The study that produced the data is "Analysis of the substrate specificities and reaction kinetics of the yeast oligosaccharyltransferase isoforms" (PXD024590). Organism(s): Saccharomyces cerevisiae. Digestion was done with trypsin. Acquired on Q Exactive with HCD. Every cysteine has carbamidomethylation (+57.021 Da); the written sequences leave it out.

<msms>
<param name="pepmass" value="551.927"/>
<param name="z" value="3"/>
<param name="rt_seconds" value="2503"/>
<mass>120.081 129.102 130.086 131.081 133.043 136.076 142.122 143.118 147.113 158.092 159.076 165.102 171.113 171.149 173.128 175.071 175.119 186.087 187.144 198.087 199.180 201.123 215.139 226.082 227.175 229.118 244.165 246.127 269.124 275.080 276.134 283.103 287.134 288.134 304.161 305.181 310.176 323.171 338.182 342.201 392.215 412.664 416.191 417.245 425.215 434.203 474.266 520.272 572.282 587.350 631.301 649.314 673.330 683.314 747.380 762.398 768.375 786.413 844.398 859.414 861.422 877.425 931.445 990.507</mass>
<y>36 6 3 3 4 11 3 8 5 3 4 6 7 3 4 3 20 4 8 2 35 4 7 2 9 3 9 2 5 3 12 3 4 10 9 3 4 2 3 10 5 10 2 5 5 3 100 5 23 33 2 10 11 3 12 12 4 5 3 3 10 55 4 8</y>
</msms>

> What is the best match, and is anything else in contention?
GTFQSSGQNCIGIER [99%]

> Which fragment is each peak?
y4 474.266; imm. F 120.081; y5 587.350; y1 175.119; FQ internal 276.134; y6 747.380; b3-18 288.134; y7 861.422; y2 304.161; IG-28 internal 143.118; IG internal 171.113; y3 417.245; b2 159.076; y2-17 287.134; GQ internal 186.087; imm. C(cam) 133.043; a2 131.081; b4 434.203; SS internal 175.071; NC internal 275.080; y1-17 158.092; y7-17 844.398; b4-18 416.191
Probable second peptide in the scan: LLDLEQSSAK (2+), giving y1 147.113; b2 227.175; y3 305.181; b3 342.201; y4 392.215; y5 520.272; y6 649.314; y7 762.398; y8 877.425; y9 990.507